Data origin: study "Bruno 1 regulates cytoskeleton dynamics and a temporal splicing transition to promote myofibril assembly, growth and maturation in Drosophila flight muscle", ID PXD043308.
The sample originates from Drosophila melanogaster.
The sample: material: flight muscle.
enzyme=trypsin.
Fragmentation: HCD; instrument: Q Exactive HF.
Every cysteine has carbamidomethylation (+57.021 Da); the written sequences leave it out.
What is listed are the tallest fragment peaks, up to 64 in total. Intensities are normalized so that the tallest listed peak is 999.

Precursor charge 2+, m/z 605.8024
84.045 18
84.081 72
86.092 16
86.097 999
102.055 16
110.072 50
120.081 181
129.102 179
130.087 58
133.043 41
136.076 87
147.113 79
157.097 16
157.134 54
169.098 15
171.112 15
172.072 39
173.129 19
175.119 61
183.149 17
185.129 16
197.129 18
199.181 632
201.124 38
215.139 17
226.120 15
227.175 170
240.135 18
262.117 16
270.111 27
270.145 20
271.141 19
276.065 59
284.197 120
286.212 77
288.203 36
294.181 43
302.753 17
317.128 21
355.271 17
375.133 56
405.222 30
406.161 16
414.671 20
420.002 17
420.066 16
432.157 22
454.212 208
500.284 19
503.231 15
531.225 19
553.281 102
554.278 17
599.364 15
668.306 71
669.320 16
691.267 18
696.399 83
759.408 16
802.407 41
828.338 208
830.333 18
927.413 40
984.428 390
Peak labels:
* 86.097 = immonium L/I
* 199.181 = a2
* 984.428 = y8
* 454.212 = y3
* 828.338 = y6
* 120.081 = immonium F
* 129.102 = y1-H2O
* 227.175 = b2
* 284.197 = b3
* 553.281 = y4
* 147.113 = y1
* 84.081 = immonium K-NH3
* 668.306 = y5
* 276.065 = internal CD
* 130.087 = y1-NH3
* 375.133 = internal VCD
* 294.181 = y2
* 133.043 = immonium C(cam)
* 927.413 = y7
* 432.157 = internal GVCD
* 317.128 = internal GVC
* 414.671 = y6^2+
* 406.161 = y6-NH3^2+
* 157.097 = internal GV
* 171.112 = internal IG
Call: IIGVCDVCFK
Reliability: 0.99
Calculated monoisotopic mass: 1209.5886 Da | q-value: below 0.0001 | Protein match: Eukaryotic translation initiation factor 3 subunit M (eIF3m, Q7JVI3) | Organism: Drosophila melanogaster | Neutral mass: 1209.590 Da | Residues whose order the peaks leave open: none